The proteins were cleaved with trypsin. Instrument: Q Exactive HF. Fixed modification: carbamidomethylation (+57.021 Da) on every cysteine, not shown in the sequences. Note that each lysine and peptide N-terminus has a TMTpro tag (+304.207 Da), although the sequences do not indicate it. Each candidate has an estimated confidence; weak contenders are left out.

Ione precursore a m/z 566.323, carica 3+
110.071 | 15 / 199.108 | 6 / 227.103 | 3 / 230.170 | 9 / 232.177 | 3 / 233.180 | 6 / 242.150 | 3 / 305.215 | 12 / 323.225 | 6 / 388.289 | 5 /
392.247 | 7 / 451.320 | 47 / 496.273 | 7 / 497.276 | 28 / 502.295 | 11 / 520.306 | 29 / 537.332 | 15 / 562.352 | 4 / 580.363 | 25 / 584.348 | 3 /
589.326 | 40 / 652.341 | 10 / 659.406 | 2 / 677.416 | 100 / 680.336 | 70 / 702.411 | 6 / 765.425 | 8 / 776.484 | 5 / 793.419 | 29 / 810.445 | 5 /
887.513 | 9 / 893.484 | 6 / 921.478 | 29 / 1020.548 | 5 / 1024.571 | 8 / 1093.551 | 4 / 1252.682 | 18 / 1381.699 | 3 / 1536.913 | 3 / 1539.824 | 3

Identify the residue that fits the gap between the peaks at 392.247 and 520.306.
The interval measures 128.059 and matches glutamine (Q), residue mass 128.059.

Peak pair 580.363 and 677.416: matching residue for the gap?
The spacing comes out at 97.053. That corresponds to proline (P), residue mass 97.053.

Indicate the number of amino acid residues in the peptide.
Its length is 9 residues.

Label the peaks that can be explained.
451.320 [y1 +K] | 580.363 [y2 +E] | 677.416 [y3 +P] | 776.484 [y4 +V] | 589.326 [y7(2+) +CLQ] | 392.247 [b1 +S] | 520.306 [b2 +Q] | 680.336 [b3 +C] | 793.419 [b4 +L] | 921.478 [b5 +Q] | 1020.548 [b6 +V] | 562.352 [y2-H2O] | 659.406 [y3-H2O] | 887.513 [y5-NH3] | 502.295 [b2-H2O] | 652.341 [a3] | 765.425 [a4] | 893.484 [a5] | 199.108 [internal PE-CO] | 227.103 [internal PE] | 242.150 [internal LQ] | 305.215 [tag ion]

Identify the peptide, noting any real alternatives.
{"SQCLQVPEK": "very strong"}

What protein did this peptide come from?
RCG53787 (Pdcd2l, A6JA87), residues 98 to 106.

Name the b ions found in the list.
b1, b2, b3, b4, b5 and b6.

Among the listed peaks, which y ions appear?
y1, y2, y3, y4 and y7.